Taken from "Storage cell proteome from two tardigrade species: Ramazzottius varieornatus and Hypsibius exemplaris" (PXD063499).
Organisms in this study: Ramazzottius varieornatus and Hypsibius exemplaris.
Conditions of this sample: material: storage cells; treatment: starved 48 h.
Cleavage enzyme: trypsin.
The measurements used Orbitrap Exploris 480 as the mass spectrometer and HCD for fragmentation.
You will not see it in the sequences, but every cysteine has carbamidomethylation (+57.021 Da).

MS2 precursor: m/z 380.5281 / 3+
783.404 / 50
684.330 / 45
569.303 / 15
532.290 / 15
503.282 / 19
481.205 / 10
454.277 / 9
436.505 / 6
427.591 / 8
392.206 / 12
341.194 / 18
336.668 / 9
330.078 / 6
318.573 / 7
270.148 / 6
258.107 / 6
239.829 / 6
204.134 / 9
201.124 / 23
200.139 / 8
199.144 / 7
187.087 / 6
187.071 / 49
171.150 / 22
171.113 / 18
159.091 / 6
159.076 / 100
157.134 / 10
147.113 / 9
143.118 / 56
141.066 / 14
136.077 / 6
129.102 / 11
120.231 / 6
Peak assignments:
147.113	y1
204.134	y2
341.194	y3
454.277	y4
569.303	y5
684.330	y6
783.404	y7
392.206	y7++
187.071	b2
258.107	b3
129.102	y1-H2O
159.076	a2
143.118	int AV-CO
171.113	int AV
171.150	int VV-CO
199.144	int VV
481.205	int DDLH
Putative IDs:
1. DAAVVDDLHGK (99%)
Error: +0.5 ppm | From protein: Prolyl endopeptidase (BV898_04327, A0A1W0X2Z2) | Measured neutral mass: 1138.562 Da | Order taken from the database: D1-A2